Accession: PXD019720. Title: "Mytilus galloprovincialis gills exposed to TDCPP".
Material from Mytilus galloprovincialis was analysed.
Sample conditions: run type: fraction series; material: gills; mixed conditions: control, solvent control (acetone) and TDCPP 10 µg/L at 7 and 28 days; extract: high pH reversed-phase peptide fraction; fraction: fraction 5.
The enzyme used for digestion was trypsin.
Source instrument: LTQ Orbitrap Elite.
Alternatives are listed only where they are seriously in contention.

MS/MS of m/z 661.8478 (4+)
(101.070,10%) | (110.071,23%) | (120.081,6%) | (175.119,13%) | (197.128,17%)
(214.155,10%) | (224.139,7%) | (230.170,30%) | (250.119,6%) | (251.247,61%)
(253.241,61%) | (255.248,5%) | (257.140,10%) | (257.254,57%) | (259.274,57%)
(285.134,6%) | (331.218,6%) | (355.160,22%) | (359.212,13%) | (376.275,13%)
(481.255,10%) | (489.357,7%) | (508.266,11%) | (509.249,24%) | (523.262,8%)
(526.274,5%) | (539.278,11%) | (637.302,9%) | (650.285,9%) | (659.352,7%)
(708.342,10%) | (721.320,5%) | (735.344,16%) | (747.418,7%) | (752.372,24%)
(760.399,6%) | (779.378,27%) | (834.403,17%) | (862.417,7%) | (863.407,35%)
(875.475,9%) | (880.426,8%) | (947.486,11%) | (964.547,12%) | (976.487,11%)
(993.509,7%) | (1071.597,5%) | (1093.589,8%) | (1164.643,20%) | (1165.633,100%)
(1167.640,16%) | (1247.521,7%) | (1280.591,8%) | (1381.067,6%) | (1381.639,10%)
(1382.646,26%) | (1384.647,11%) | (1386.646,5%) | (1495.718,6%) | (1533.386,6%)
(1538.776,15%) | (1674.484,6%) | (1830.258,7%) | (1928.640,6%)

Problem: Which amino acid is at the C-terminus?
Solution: Arginine, symbol R.

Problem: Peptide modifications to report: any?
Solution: Yes, it is modified: a TMT 6/10/11-plex tag on K12.

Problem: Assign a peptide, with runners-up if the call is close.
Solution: QLFHPEQLITGK(+229.16)EDAANNYAR
P(correct): 99%

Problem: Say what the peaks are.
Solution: 101.070 -> a1+, 110.071 -> immonium H, 120.081 -> immonium F, 175.119 -> y1+, 214.155 -> a2+, 224.139 -> b2-H2O+, 230.170 -> intact tag, 355.160 -> internal-PEQ, 508.266 -> b4-H2O+, 509.249 -> b4-NH3+, 523.262 -> y4+, 526.274 -> b4+, 637.302 -> y5+, 659.352 -> internal-GK(+229.16)ED, 708.342 -> y6+, 735.344 -> b6-NH3+, 752.372 -> b6+, 779.378 -> y7+, 862.417 -> b7-H2O+, 863.407 -> b7-NH3+, 880.426 -> b7+, 976.487 -> b8-NH3+, 993.509 -> b8+, 1538.776 -> y12+

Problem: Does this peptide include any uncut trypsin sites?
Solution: The number of missed sites is 1: after K12.

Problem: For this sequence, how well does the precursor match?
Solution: Theoretical m/z 661.8475; mass error +0.5 ppm.

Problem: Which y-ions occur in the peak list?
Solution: y1, y4, y5, y6, y7 and y12.

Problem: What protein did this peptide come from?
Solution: Tubulin alpha chain (MGAL_10B056599, A0A8B6C1D5), residues 85 to 105; it is shared, with other genes numbering 7.